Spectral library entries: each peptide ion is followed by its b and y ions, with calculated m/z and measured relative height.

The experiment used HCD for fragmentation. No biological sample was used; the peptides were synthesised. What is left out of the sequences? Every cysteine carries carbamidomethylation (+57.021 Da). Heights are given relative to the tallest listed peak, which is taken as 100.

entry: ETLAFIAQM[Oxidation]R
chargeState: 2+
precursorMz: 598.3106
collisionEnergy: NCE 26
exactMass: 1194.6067
(175.12) 4 <y1>
(231.10) 17 <b2>
(317.67) 2 <y5++>
(322.15) 7 <y2>
(344.18) 22 <b3>
(391.20) 11 <y6++>
(415.22) 21 <b4>
(426.72) 4 <y7++>
(450.21) 23 <y3>
(483.27) 11 <y8++>
(521.25) 90 <y4>
(533.79) 1 <y9++>
(562.29) 12 <b5>
(634.33) 87 <y5>
(675.37) 5 <b6>
(746.41) 1 <b7>
(781.40) 100 <y6>
(852.44) 60 <y7>
(965.52) 21 <y8>
END

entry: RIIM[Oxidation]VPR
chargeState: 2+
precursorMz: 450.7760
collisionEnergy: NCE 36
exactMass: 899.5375
(175.12) 100 <y1>
(265.66) 17 <b4++>
(270.19) 13 <b2>
(272.17) 53 <y2>
(371.24) 26 <y3>
(383.28) 36 <b3>
(518.28) 6 <y4>
(530.31) 30 <b4>
(629.38) 26 <b5>
(631.36) 19 <y5>
(726.43) 2 <b6>
(744.44) 17 <y6>
END

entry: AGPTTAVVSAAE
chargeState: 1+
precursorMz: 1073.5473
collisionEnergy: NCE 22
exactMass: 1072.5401
(327.17) 2 <b4>
(377.17) 2 <y4>
(428.21) 4 <b5>
(476.24) 3 <y5>
(499.25) 18 <b6>
(575.30) 11 <y6>
(598.32) 76 <b7>
(646.34) 5 <y7>
(697.39) 100 <b8>
(747.39) 2 <y8>
(784.42) 31 <b9>
(855.46) 48 <b10>
(926.49) 63 <b11>
(945.49) 6 <y10>
END

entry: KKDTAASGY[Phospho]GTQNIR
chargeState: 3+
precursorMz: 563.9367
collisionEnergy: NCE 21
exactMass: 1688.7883
(129.10) 5 <b2++>
(175.12) 12 <y1>
(257.20) 2 <b2>
(265.66) 3 <y4++>
(288.20) 7 <y2>
(308.18) 4 <b6++>
(316.18) 4 <y5++>
(344.69) 3 <y6++>
(351.69) 8 <b7++>
(372.22) 3 <b3>
(380.20) 12 <b8++>
(402.25) 20 <y3>
(466.21) 7 <y7++>
(473.27) 2 <b4>
(494.72) 52 <y8++>
(501.72) 78 <b9++>
(530.23) 23 <b10++>
(530.30) 31 <y4>
(538.23) 100 <y9++>
(544.31) 13 <b5>
(573.75) 26 <y10++>
(580.75) 32 <b11++>
(609.27) 6 <y11++>
(615.35) 42 <b6>
(631.35) 17 <y5>
(644.78) 18 <b12++>
(659.79) 8 <y12++>
(688.37) 57 <y6>
(701.80) 9 <b13++>
(702.38) 23 <b7>
(717.31) 3 <y13++>
(758.35) 22 <b14++>
(759.40) 6 <b8>
(781.35) 10 <y14++>
(931.40) 13 <y7>
(988.42) 10 <y8>
(1002.43) 8 <b9>
(1059.45) 2 <b10>
(1075.46) 3 <y9>
END

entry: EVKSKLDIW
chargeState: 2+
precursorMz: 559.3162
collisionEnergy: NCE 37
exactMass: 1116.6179
(205.10) 100 <y1>
(229.12) 16 <b2>
(286.67) 2 <b5++>
(318.18) 17 <y2>
(357.21) 10 <b3>
(400.73) 7 <b7++>
(444.25) 38 <b4>
(445.26) 11 <y7++>
(494.79) 2 <y8++>
(572.34) 35 <b5>
(674.39) 6 <y5>
(685.42) 54 <b6>
(761.42) 23 <y6>
(800.45) 21 <b7>
(889.51) 25 <y7>
(913.54) 9 <b8>
END

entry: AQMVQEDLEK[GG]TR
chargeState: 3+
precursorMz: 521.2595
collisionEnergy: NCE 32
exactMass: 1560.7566
(175.12) 24 <y1>
(200.10) 85 <b2>
(276.17) 30 <y2>
(331.14) 23 <b3>
(380.72) 11 <y5++>
(430.21) 10 <b4>
(438.23) 6 <y6++>
(502.75) 4 <y7++>
(518.30) 70 <y3>
(558.27) 54 <b5>
(566.78) 12 <y8++>
(616.32) 10 <y9++>
(647.35) 100 <y4>
(681.84) 9 <y10++>
(760.43) 50 <y5>
(802.34) 8 <b7>
(875.46) 57 <y6>
(1004.50) 67 <y7>
(1132.56) 34 <y8>
(1231.63) 5 <y9>
END

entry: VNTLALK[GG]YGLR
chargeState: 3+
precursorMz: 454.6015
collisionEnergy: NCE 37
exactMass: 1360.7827
(175.12) 26 <y1>
(214.12) 21 <b2>
(288.20) 6 <y2>
(315.17) 10 <b3>
(345.22) 51 <y3>
(375.72) 4 <y5++>
(432.26) 5 <y6++>
(467.78) 2 <y7++>
(499.29) 2 <b5>
(508.29) 100 <y4>
(509.29) 23 <b8++>
(750.43) 32 <y5>
(863.51) 23 <y6>
(934.55) 40 <y7>
(1047.63) 9 <y8>
END

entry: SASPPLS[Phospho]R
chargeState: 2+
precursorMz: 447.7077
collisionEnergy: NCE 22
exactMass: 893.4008
(159.08) 43 <b2>
(175.12) 9 <y1>
(246.11) 40 <b3>
(276.63) 4 <y4++>
(325.16) 100 <y5++>
(343.16) 2 <b4>
(368.67) 84 <y6++>
(455.20) 2 <y3>
(552.25) 34 <y4>
(649.31) 86 <y5>
(736.34) 36 <y6>
END